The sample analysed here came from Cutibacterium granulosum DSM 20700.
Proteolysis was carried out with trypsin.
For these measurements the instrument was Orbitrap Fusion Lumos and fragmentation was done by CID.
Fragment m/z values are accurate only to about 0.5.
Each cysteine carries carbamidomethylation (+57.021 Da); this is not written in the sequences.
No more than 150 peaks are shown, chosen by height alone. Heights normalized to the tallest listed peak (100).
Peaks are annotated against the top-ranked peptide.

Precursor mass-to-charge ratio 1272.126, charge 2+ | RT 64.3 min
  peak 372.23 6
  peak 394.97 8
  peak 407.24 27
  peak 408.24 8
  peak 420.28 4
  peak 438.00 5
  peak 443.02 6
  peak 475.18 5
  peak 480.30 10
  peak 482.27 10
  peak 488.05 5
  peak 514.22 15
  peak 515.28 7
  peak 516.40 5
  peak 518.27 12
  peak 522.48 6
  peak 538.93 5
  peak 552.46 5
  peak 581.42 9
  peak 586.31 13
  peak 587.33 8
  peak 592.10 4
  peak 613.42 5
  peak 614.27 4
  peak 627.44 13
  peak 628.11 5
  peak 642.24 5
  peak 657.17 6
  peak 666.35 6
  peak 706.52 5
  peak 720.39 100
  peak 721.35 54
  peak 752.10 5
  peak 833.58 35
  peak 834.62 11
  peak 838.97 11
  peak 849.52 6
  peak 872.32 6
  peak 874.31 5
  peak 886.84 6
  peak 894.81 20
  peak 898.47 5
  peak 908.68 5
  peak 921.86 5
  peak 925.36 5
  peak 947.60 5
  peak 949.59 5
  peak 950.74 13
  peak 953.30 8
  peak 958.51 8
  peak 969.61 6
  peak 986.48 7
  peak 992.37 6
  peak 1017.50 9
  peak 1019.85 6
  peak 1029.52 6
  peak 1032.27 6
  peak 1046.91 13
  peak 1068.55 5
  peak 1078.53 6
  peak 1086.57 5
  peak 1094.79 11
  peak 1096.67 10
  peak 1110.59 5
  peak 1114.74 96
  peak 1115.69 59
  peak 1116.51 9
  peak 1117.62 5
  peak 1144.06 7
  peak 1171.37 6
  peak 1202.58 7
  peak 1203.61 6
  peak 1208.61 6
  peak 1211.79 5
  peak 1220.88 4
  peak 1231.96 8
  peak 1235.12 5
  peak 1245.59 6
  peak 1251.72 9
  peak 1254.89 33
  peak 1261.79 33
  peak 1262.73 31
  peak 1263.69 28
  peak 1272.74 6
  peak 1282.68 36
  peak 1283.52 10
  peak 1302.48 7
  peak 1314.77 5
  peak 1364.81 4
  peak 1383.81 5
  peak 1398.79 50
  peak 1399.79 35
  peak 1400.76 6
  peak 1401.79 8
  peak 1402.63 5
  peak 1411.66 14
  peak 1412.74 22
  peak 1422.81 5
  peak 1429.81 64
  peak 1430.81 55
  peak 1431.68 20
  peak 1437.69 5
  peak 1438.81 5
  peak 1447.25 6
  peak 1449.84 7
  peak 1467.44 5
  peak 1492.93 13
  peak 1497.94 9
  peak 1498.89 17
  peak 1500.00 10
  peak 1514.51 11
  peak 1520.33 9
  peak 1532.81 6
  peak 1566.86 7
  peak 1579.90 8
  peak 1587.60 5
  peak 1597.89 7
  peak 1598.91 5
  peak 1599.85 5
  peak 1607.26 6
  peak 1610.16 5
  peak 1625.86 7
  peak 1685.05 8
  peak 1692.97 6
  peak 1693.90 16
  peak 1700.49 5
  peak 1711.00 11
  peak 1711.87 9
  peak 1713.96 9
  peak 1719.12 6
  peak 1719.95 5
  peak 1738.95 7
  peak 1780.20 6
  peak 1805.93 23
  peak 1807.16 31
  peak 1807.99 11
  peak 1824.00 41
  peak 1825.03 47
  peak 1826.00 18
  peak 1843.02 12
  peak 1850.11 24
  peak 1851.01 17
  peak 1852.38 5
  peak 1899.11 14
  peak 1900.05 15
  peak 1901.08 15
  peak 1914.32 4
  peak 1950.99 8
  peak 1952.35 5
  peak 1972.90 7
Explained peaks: y6 at 720.39, y10 at 1114.74, b13 at 1429.81, y10 M+1 at 1115.69, b13 M+1 at 1430.81, y6 M+1 at 721.35, y12 at 1398.79, b17 M+1 at 1825.03, b17 at 1824.00, b12 at 1282.68, y12 M+1 at 1399.79, y7 at 833.58, y11 at 1261.79, y11 M+1 at 1262.73, y3 at 407.24, b17-H2O at 1805.93, b13-NH3 at 1412.74, b16-NH3 at 1693.90, b5-H2O at 514.22, y17 M+1 at 1900.05, b13-H2O at 1411.66, y17 at 1899.11, b6-H2O at 627.44, y4-H2O at 518.27, y7 M+1 at 834.62, b16 at 1711.00, b12 M+1 at 1283.52, y10-H2O at 1096.67, b16 M+1 at 1711.87, y13 at 1497.94, b15-H2O at 1579.90, a13 at 1401.79, y3 M+1 at 408.24, b15 at 1597.89, b10-NH3 at 1029.52, b16-H2O at 1692.97, b3-H2O at 372.23, b15 M+1 at 1598.91
Plausible peptides:
1. EEMAAIGSQEVHFPALLPSEPYK (prob. 90%)
Elemental formula: C115H175N27O36S | Monoisotopic mass: 2542.2414 Da | Intensity explained: 53% | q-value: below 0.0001 | From protein: Proline--tRNA ligase (proS, U1F940) | Residues: 61-83 | Organism: Cutibacterium granulosum | Observed mass: 2542.237 Da